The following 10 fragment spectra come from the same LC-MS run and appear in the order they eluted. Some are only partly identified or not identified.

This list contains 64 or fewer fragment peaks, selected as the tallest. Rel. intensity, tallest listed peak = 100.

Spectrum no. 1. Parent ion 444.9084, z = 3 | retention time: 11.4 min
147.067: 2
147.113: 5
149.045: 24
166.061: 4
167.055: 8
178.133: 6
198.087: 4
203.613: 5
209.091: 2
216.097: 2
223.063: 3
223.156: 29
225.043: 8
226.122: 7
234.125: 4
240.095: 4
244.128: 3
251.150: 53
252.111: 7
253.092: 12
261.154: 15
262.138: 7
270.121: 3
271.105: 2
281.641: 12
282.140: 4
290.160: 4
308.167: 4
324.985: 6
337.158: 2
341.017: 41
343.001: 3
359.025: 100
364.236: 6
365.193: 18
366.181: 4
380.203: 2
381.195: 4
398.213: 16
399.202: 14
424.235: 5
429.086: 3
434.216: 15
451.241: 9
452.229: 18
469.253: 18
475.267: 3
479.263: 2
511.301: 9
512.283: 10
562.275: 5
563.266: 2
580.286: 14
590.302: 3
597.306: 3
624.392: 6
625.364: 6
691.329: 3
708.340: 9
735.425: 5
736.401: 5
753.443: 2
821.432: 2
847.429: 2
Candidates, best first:
#1 HLGGSQQLLHN(deam)K | 55%
#2 HLGGSQQLLHNK isolated at M+1 | 25%
#3 anything else | 20%
Peak annotations (first sequence):
| m/z | ion |
|---|---|
| 147.113 | y1 |
| 223.156 | a2 |
| 244.128 | y2-H2O |
| 251.150 | b2 |
| 262.138 | y2 |
| 281.641 | b6-H2O^2+ |
| 290.160 | b3-H2O |
| 308.167 | b3 |
| 364.236 | LLH internal |
| 365.193 | b4 |
| 399.202 | y3 |
| 434.216 | b5-H2O |
| 452.229 | b5 |
| 479.263 | LLHN(deam) internal |
| 512.283 | y4 |
| 562.275 | b6-H2O |
| 563.266 | b6-NH3 |
| 580.286 | b6 |
| 625.364 | y5 |
| 691.329 | b7-NH3 |
| 708.340 | b7 |
| 736.401 | y6-NH3 |
| 821.432 | b8 |

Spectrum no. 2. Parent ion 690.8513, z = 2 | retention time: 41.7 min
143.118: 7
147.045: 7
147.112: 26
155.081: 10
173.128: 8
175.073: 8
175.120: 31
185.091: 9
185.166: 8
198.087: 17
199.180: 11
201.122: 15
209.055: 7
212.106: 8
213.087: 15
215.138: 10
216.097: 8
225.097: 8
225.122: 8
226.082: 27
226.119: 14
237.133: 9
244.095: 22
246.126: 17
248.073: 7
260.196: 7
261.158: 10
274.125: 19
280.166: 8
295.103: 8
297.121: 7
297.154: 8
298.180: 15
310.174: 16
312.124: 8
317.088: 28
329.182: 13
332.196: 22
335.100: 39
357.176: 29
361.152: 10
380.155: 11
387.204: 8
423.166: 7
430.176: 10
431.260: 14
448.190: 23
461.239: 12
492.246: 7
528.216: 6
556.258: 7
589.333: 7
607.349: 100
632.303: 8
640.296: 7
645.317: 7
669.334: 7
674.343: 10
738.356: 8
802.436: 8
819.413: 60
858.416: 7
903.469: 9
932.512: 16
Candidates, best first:
#1 SSC(cam)LIPDPSLYK isolated at M+1 | 99%
Peak annotations:
| m/z | ion |
|---|---|
| 147.112 | y1 |
| 175.073 | b2 |
| 310.174 | y2 |
| 317.088 | b3-H2O |
| 335.100 | b3 |
| 361.152 | SC(cam)L internal |
| 387.204 | C(cam)LI internal |
| 430.176 | b4-H2O |
| 448.190 | b4 |
| 461.239 | PSLY internal |
| 589.333 | y5-H2O |
| 607.349 | y5 |
| 819.413 | y7 |
| 932.512 | y8 |

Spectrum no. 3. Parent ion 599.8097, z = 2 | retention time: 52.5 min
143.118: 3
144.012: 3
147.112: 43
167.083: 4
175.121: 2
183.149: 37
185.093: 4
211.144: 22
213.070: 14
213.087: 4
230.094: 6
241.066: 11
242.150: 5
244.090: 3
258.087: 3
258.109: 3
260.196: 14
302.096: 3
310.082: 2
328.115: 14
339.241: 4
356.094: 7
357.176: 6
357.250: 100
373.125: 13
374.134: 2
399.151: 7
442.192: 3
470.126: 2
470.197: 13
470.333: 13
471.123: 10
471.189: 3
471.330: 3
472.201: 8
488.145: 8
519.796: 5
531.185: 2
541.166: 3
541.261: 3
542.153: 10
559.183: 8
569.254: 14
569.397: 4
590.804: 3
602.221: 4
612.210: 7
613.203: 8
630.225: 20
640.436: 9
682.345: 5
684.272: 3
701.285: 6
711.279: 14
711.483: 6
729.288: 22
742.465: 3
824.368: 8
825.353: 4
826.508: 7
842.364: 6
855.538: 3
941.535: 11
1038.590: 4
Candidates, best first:
#1 C(cam)PDDAAVIPIK | 99%
Peak annotations:
| m/z | ion |
|---|---|
| 147.112 | y1 |
| 183.149 | IP-CO internal |
| 185.093 | PD-CO internal |
| 211.144 | IP internal |
| 213.087 | PD internal |
| 230.094 | a2 |
| 242.150 | AAV internal |
| 258.087 | b2 |
| 258.109 | DAA internal |
| 260.196 | y2 |
| 302.096 | DDA internal |
| 328.115 | PDD internal |
| 339.241 | y3-H2O |
| 357.176 | DAAV internal |
| 357.250 | y3 |
| 399.151 | PDDA internal |
| 470.126 | b4-H2O |
| 470.333 | y4 |
| 488.145 | b4 |
| 519.796 | y10^2+ |
| 531.185 | a5 |
| 541.166 | b5-H2O |
| 559.183 | b5 |
| 569.254 | PDDAAV internal |
| 569.397 | y5 |
| 590.804 | prec-H2O^2+ |
| 602.221 | a6 |
| 612.210 | b6-H2O |
| 630.225 | b6 |
| 640.436 | y6 |
| 711.279 | b7-H2O |
| 711.483 | y7 |
| 729.288 | b7 |
| 824.368 | b8-H2O |
| 826.508 | y8 |
| 842.364 | b8 |
| 941.535 | y9 |
| 1038.590 | y10 |

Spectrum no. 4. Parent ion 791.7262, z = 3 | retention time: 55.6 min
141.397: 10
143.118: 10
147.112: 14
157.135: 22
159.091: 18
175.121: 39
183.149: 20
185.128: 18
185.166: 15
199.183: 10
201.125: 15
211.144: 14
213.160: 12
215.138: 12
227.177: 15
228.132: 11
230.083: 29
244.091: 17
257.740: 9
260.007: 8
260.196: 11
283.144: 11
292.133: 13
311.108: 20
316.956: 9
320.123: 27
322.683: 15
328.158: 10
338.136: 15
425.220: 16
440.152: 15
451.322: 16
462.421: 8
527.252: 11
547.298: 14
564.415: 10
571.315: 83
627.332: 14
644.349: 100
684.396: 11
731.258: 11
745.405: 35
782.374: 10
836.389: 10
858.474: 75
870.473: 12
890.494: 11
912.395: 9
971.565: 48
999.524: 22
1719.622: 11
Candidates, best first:
#1 YM(ox)EYQLTNENVILTPGPAFR isolated at M+1 | 85%
#2 anything else | 15%
Peak annotations:
| m/z | ion |
|---|---|
| 175.121 | y1 |
| 311.108 | b2 |
| 322.683 | y6^2+ |
| 440.152 | b3 |
| 547.298 | y5 |
| 627.332 | y6-NH3 |
| 644.349 | y6 |
| 731.258 | b5 |
| 745.405 | y7 |
| 858.474 | y8 |
| 971.565 | y9 |

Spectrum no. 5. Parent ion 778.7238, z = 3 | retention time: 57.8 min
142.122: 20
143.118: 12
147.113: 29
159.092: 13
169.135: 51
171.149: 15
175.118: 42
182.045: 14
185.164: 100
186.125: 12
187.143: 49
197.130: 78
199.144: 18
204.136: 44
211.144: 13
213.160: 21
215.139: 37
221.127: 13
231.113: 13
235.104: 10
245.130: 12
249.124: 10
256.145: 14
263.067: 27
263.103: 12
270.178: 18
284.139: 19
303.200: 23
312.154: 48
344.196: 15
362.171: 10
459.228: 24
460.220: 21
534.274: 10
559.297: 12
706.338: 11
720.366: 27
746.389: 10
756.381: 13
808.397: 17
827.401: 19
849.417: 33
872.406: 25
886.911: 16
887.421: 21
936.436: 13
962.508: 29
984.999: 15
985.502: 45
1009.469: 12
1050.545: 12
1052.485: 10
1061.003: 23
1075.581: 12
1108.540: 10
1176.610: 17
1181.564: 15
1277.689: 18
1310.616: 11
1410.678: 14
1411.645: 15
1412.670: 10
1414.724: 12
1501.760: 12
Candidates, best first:
#1 LVGMENTSSHTTLIESVLMDR isolated at M+1 | 99%
Peak annotations:
| m/z | ion |
|---|---|
| 175.118 | y1 |
| 185.164 | a2 |
| 213.160 | b2 |
| 270.178 | b3 |
| 459.228 | VLMD internal |
| 534.274 | y4 |
| 720.366 | y6 |
| 849.417 | y7 |
| 962.508 | y8 |
| 1052.485 | y19-NH3^2+ |
| 1061.003 | y19^2+ |
| 1075.581 | y9 |
| 1176.610 | y10 |
| 1277.689 | y11 |
| 1414.724 | y12 |
| 1501.760 | y13 |

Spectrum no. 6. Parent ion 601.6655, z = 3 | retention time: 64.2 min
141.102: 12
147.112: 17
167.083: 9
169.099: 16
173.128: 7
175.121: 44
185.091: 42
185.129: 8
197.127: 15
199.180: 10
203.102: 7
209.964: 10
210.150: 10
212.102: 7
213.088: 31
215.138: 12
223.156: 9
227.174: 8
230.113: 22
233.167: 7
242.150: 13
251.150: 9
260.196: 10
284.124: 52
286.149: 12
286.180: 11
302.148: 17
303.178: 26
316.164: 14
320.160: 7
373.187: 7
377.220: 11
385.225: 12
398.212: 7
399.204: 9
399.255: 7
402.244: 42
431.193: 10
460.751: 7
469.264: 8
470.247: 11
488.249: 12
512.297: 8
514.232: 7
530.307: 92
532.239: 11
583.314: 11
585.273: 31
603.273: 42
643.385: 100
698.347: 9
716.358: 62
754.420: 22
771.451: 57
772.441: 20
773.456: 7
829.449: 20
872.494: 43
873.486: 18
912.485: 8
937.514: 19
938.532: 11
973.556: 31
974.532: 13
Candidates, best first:
#1 DPAFTALLTTQLQVQR isolated at M+1 | 99%
Peak annotations:
| m/z | ion |
|---|---|
| 141.102 | PA-CO internal |
| 169.099 | PA internal |
| 175.121 | y1 |
| 185.091 | a2 |
| 185.129 | AL internal |
| 197.127 | LT-H2O internal |
| 199.180 | LL-CO internal |
| 203.102 | TT internal |
| 212.102 | TQ-H2O internal |
| 213.088 | b2 |
| 215.138 | LT internal |
| 227.174 | LL internal |
| 230.113 | TQ internal |
| 242.150 | QL internal |
| 284.124 | b3 |
| 286.149 | y2-NH3 |
| 302.148 | AFT-H2O internal |
| 303.178 | y2 |
| 316.164 | PAF internal |
| 320.160 | AFT internal |
| 385.225 | y3-NH3 |
| 402.244 | y3 |
| 431.193 | b4 |
| 488.249 | PAFTA internal |
| 512.297 | y4-H2O |
| 514.232 | b5-H2O |
| 530.307 | y4 |
| 532.239 | b5 |
| 585.273 | b6-H2O |
| 603.273 | b6 |
| 643.385 | y5 |
| 698.347 | b7-H2O |
| 716.358 | b7 |
| 754.420 | y6-NH3 |
| 771.451 | y6 |
| 829.449 | b8 |
| 872.494 | y7 |
| 912.485 | b9-H2O |
| 973.556 | y8 |

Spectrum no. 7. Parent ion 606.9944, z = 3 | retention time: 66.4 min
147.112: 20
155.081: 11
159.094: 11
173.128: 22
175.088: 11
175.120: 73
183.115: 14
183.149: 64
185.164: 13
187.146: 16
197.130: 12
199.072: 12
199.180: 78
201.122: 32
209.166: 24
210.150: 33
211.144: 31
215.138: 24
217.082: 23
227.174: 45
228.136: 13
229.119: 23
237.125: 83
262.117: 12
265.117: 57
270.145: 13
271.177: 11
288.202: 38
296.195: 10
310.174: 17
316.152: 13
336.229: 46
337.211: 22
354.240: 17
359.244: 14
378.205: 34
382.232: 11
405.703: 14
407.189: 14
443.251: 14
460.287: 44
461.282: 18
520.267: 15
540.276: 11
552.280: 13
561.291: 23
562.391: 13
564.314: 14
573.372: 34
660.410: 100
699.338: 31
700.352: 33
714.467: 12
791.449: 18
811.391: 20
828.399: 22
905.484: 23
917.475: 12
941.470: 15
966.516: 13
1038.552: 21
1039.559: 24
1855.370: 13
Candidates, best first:
#1 LLSEVEELNMSLTALR isolated at M+1 | 99%
Peak annotations:
| m/z | ion |
|---|---|
| 175.120 | y1 |
| 199.180 | a2 |
| 209.166 | b2-H2O |
| 227.174 | b2 |
| 271.177 | y2-NH3 |
| 288.202 | y2 |
| 296.195 | b3-H2O |
| 316.152 | SEV internal |
| 359.244 | y3 |
| 443.251 | b4 |
| 460.287 | y4 |
| 573.372 | y5 |
| 660.410 | y6 |
| 791.449 | y7 |
| 905.484 | y8 |

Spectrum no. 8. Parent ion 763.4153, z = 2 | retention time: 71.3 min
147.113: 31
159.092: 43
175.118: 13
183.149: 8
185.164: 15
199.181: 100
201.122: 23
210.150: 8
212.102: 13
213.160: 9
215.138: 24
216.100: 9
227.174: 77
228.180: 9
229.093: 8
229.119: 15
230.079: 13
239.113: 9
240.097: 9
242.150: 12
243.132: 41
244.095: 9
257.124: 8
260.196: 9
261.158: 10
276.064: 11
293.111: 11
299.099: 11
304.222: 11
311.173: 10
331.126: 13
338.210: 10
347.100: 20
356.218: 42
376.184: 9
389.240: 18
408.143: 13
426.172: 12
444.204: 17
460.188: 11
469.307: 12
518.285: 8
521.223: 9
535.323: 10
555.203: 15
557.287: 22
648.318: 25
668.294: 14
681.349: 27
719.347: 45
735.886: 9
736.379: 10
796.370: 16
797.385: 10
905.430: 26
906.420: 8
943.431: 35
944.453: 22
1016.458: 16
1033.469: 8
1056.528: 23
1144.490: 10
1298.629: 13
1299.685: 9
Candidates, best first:
#1 LLELLFDYEIEK isolated at M+1 | 99%
Peak annotations:
| m/z | ion |
|---|---|
| 147.113 | y1 |
| 199.181 | a2 |
| 227.174 | b2 |
| 338.210 | b3-H2O |
| 356.218 | b3 |
| 376.184 | LFD internal |
| 389.240 | y3 |
| 408.143 | DYE internal |
| 469.307 | b4 |
| 518.285 | y4 |
| 521.223 | DYEI internal |
| 681.349 | y5 |
| 796.370 | y6 |
| 943.431 | y7 |
| 1056.528 | y8 |
| 1298.629 | y10 |

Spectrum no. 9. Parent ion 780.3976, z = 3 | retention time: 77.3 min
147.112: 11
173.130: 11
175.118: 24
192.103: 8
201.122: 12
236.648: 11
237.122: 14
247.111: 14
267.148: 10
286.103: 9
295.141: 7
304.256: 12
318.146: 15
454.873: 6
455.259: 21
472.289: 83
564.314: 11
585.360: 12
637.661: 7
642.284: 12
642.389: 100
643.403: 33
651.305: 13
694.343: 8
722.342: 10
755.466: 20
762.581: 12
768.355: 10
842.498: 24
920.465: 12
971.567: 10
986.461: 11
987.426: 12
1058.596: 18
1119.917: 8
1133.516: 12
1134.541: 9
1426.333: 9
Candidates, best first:
#1 YTAPWHMVFFSESLGIPSLR isolated at M+1 | 99%
Peak annotations:
| m/z | ion |
|---|---|
| 175.118 | y1 |
| 201.122 | SL internal |
| 236.648 | y4^2+ |
| 237.122 | a2 |
| 247.111 | b2-H2O |
| 267.148 | FF-CO internal |
| 295.141 | FF internal |
| 318.146 | b3-H2O |
| 455.259 | y4-NH3 |
| 472.289 | y4 |
| 585.360 | y5 |
| 642.389 | y6 |
| 651.305 | PWHMV internal |
| 755.466 | y7 |
| 842.498 | y8 |
| 971.567 | y9 |
| 986.461 | b8 |
| 1058.596 | y10 |
| 1133.516 | b9 |

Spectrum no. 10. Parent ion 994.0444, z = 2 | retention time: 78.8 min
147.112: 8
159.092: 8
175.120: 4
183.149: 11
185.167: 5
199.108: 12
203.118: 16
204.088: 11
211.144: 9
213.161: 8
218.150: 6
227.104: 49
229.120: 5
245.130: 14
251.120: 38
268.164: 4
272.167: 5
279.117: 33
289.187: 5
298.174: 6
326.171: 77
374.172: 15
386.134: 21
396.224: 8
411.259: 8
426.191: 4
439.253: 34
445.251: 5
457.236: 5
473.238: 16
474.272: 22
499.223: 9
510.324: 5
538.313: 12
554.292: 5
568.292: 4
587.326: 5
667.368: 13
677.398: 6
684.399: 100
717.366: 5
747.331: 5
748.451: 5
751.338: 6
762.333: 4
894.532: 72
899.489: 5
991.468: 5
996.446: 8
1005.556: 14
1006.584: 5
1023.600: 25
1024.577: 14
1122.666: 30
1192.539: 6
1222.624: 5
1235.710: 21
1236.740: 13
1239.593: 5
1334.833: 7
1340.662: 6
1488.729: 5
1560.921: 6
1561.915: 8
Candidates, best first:
#1 FMFPEVIVEPIPIGQAAK isolated at M+1 | 99%
Peak annotations:
| m/z | ion |
|---|---|
| 147.112 | y1 |
| 183.149 | PI-CO internal |
| 185.167 | VI-CO internal |
| 199.108 | PE-CO internal |
| 211.144 | PI internal |
| 213.161 | VI internal |
| 218.150 | y2 |
| 227.104 | PE internal |
| 229.120 | EV internal |
| 245.130 | FP internal |
| 251.120 | a2 |
| 268.164 | PIG internal |
| 279.117 | b2 |
| 289.187 | y3 |
| 326.171 | PEV internal |
| 374.172 | FPE internal |
| 396.224 | PIGQ internal |
| 426.191 | b3 |
| 439.253 | y9-NH3^2+ |
| 457.236 | y5-NH3 |
| 473.238 | FPEV internal |
| 474.272 | y5 |
| 667.368 | y7-NH3 |
| 684.399 | y7 |
| 751.338 | b6 |
| 894.532 | y9 |
| 1005.556 | y10-H2O |
| 1023.600 | y10 |
| 1122.666 | y11 |
| 1560.921 | y15 |
| 1561.915 | y15 M+1 |

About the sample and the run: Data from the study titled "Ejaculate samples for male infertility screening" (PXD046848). Source organism: Homo sapiens. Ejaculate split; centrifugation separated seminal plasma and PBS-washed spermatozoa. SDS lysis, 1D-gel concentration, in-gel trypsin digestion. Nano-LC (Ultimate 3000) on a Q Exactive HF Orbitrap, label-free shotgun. Sample details: material: spermatozoa; clinical group: healthy normozoospermic fertile. Proteolysis: trypsin. Instrument = Q Exactive HF.